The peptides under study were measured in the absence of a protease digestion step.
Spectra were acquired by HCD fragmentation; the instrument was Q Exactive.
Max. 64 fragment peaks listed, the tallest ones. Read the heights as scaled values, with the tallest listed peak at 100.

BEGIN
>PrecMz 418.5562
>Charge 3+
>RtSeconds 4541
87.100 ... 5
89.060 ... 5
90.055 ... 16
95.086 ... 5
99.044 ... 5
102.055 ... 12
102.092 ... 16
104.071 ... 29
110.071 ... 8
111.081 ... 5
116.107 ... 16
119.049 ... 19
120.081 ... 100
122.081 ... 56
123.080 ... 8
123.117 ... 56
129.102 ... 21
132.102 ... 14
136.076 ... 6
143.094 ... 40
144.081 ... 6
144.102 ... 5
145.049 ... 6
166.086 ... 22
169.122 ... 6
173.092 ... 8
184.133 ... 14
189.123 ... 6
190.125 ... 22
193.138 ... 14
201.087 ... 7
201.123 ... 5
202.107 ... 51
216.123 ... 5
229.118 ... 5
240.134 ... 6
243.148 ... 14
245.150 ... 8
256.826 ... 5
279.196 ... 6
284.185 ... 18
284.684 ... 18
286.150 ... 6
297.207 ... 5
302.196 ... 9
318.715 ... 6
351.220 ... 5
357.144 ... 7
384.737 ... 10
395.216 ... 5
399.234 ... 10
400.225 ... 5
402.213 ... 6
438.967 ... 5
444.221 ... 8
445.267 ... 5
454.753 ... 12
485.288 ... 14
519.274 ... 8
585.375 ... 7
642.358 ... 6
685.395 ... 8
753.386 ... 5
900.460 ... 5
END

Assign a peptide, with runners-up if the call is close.
REIKDFFEVA (near certain, 99%)

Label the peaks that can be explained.
- 90.055: y1
- 102.055: Imm-E
- 120.081: Imm-F
- 189.123: y2
- 286.150: b2
- 395.216: b6^2+
- 399.234: b3
- 642.358: b5

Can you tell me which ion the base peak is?
Peak at m/z 120.081, assigned Imm-F: the immonium ion of phenylalanine.

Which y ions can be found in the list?
y1 and y2.

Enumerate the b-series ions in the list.
b2, b3, b5 and b6.